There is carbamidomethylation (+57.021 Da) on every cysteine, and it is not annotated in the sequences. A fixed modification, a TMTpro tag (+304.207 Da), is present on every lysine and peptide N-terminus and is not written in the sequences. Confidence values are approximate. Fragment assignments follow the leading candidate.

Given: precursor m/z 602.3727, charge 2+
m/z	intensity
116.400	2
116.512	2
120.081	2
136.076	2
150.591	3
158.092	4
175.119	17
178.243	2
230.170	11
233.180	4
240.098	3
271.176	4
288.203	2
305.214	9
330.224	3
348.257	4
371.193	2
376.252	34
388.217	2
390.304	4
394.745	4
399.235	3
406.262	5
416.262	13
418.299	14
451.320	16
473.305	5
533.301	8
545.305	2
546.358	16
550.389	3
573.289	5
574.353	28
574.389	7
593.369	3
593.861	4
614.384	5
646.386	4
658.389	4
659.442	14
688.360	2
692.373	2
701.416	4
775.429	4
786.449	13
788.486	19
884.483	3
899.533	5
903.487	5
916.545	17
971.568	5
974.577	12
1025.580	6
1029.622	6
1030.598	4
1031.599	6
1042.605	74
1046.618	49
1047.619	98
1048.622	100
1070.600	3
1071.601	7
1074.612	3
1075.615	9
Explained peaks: 175.119 = y1, 288.203 = y2, 416.262 = y3, 545.305 = y4, 658.389 = y5, 786.449 = y6, 418.299 = b1, 546.358 = b2, 659.442 = b3, 788.486 = b4, 916.545 = b5, 1029.622 = b6, 158.092 = y1-NH3, 271.176 = y2-NH3, 399.235 = y3-NH3, 390.304 = a1, 593.369 = parent-H2O²⁺, 593.861 = parent-NH3²⁺, 371.193 = int(QLE), 305.214 = intact tag
Best match: LQLEQLR (confidence 90%); or IQIEQIR (confidence 5%)
Formula: C47[13C]7H95N13[15N]2O15 | Mass error: +0.1 ppm | Share of listed intensity explained: 23% | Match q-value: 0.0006 | Observed mass: 1202.731 Da | Residues the ladder does not order: none

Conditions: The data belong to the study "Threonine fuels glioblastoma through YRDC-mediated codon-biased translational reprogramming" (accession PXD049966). The sample was prepared from Homo sapiens. Conditions of this sample: strain: GSC456; material: glioblastoma stem cells; health: glioblastoma; fraction: 04. Proteins were subjected to digestion with trypsin. Acquisition: HCD on Orbitrap Fusion Lumos.